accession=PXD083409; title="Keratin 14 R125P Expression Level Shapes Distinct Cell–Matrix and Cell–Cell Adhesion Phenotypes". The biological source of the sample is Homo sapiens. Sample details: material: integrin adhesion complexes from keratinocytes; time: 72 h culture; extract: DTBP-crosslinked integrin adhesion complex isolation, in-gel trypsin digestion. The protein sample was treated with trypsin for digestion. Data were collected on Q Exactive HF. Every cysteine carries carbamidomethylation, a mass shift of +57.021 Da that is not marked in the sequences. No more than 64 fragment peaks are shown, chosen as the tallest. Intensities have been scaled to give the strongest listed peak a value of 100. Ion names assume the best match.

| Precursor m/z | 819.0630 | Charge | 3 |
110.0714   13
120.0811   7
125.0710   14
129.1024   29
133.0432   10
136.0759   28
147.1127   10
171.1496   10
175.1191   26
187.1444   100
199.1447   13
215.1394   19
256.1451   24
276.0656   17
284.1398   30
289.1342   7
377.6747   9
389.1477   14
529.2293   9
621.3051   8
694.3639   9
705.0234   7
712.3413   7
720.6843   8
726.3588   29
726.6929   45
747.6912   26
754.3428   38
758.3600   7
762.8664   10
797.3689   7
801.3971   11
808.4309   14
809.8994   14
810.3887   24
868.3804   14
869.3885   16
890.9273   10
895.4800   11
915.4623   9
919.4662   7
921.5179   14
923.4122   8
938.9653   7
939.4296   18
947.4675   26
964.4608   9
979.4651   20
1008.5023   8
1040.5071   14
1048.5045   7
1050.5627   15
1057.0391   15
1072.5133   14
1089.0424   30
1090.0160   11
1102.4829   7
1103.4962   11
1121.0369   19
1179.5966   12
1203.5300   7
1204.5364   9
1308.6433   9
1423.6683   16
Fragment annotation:
m/z 110.0714: H immonium
m/z 129.1024: y1-H2O
m/z 147.1127: y1
m/z 187.1444: a2
m/z 215.1394: b2
m/z 621.3051: y5
m/z 694.3639: y6-CH4SO
m/z 747.6912: y18+++
m/z 758.3600: y6
m/z 947.4675: y16-CH4SO++
m/z 979.4651: y16++
m/z 1040.5071: y17-CH4SO++
m/z 1072.5133: y17++
m/z 1102.4829: y9-H2O
m/z 1121.0369: y18++
Ranking:
1. TIPWLENRVPENTM[Oxidation]HAM[Oxidation]QQK	good
Molecular formula: C105H167N31O33S2
Precursor mass error: -4.6 ppm
Backbone bonds with an ion: 6 of 19
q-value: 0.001
Source protein: Alpha-actinin-1 (ACTN1, P12814)
Protein positions: 293-312
Taxon: Homo sapiens